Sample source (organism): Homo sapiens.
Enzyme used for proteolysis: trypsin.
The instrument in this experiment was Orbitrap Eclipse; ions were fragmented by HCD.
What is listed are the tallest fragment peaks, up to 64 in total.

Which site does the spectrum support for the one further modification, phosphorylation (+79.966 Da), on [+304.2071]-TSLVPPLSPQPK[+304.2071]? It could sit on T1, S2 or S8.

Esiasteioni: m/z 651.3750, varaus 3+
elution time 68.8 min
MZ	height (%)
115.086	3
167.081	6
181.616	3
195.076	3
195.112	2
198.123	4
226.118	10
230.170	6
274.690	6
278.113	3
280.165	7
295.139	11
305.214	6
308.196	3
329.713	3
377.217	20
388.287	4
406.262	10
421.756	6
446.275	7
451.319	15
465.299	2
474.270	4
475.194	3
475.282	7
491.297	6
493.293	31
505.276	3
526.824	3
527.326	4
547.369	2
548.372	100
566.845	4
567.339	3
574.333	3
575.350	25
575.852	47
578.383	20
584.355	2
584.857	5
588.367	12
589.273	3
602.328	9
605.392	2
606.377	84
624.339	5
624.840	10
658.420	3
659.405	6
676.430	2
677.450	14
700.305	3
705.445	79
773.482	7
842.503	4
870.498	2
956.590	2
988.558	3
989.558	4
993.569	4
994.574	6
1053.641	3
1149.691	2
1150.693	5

With the modification on S8 there is a fit to b2 at 493.293, b3 at 606.377 and b4 at 705.445; with it on S2 there is not. Looking at b2 at 493.293, b3 at 606.377 and b4 at 705.445, the match is with S8, not with T1. Position of the modification: S8. Written out: [+304.2071]-TSLVPPLS[+79.9663]PQPK[+304.2071].

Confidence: confident, 99%
Peak identities:
451.319: y1
548.372: y2
274.690: y2^2
676.430: y3
773.482: y4
624.339: y8^2
406.262: b1
493.293: b2
606.377: b3
705.445: b4
658.420: y3-H2O
659.405: y3-NH3
842.503: y5-H3PO4
421.756: y5-H3PO4^2
526.824: y7-H3PO4^2
1149.691: y8-H3PO4
575.350: y8-H3PO4^2
475.282: b2-H2O
588.367: b3-H2O
465.299: a2
578.383: a3
677.450: a4
195.112: internal PP
198.123: internal PQ-CO
226.118: internal PQ
308.196: internal PPL
475.194: internal PPLS[+79.9663]
700.305: internal PPLS[+79.9663]PQ
305.214: cleaved tag